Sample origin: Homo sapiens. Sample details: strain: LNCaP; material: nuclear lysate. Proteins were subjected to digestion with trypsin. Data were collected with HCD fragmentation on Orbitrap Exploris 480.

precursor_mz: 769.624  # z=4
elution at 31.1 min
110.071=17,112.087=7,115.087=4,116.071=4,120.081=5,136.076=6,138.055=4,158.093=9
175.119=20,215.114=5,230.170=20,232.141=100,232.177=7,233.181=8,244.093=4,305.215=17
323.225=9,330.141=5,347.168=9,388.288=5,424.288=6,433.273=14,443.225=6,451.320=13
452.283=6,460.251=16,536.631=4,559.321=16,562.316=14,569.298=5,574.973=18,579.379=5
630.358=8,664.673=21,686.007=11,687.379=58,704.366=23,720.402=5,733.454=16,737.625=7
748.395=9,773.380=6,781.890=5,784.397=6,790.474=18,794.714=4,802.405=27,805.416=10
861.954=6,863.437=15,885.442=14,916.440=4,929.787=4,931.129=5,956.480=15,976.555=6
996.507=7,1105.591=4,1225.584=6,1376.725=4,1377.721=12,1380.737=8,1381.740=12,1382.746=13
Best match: [+304.2071]-FHDK[+304.2071]RDAEDAM[+15.9949]DAM[+15.9949]DGAVLDGR (very strong, 99%)
Chemical formula: C115[13C]14H205N33[15N]4O45S2 | Monoisotopic mass: 3074.4683 Da | Intensity explained: 58% | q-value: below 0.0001 | Protein match: Serine/arginine-rich splicing factor 2 (SRSF2, Q01130) | Residues: 62-83 | Protein's organism: Homo sapiens | Precursor neutral mass: 3074.467 Da
Ion assignments: 110.071 immonium H; 112.087 immonium R-NH3; 120.081 immonium F; 158.093 y1-NH3; 175.119 y1; 215.114 y2-NH3; 232.141 y2; 244.093 internal-DGA; 305.215 intact tag; 330.141 y3-NH3; 347.168 y3; 424.288 a1; 443.225 y4-NH3; 452.283 b1; 460.251 y4; 536.631 b8 3+; 559.321 y5; 574.973 b9 3+; 630.358 y6; 686.007 b12 3+; 687.379 y7; 704.366 b3; 784.397 y8-H2O; 802.405 y8; 861.954 b9 2+; 885.442 y9-CH4SO; 956.480 y10-CH4SO